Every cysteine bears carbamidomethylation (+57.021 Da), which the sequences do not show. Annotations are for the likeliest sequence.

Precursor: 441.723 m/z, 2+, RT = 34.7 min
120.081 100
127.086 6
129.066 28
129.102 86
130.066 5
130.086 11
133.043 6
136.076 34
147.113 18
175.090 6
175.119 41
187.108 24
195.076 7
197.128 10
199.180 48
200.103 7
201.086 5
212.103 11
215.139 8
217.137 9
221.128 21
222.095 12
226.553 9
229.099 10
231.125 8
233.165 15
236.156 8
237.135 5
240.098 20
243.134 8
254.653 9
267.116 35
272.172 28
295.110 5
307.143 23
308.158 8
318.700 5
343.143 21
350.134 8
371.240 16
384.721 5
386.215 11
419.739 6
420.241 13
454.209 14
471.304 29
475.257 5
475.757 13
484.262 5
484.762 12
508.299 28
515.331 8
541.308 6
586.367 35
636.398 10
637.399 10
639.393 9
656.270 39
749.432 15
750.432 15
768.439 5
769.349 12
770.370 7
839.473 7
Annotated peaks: 147.113 = y1 | 307.143 = y2 | 454.209 = y3 | 656.270 = y5 | 769.349 = y6 | 129.102 = y1-H2O | 130.086 = y1-NH3 | 199.180 = a2 | 350.134 = internal SDF | 120.081 = Imm-F | 133.043 = Imm-C(cam)
First choice: IISDFCK
Estimated probability: 98%
PTMs: only the fixed ones | Theoretical neutral mass: 881.4317 Da | Explained intensity: 34% | Measured neutral mass: 881.431 Da | Stretches of unproven order: S3-D4

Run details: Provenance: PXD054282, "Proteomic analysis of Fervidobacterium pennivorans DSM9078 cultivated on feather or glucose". This one is from Fervidobacterium pennivorans DSM 9078. Sample details: strain: DSM 9078; genome: CP003260. The peptides result from digestion with trypsin. Note that the instrument was Orbitrap Exploris 480.